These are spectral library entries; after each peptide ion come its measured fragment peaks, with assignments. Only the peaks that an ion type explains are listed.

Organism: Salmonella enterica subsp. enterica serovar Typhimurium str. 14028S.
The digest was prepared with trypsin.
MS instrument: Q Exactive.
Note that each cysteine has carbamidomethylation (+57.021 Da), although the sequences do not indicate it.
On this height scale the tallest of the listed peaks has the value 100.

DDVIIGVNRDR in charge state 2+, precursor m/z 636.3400
175.119 3 y1
330.130 5 b3
415.239 1 y7^2
699.356 4 y6-17
716.388 1 y6
812.443 3 y7-17
829.457 1 y7
1041.617 18 y9
1097.552 2 b10
1156.645 10 y10
1271.674 100 parent
Estimated confidence: confident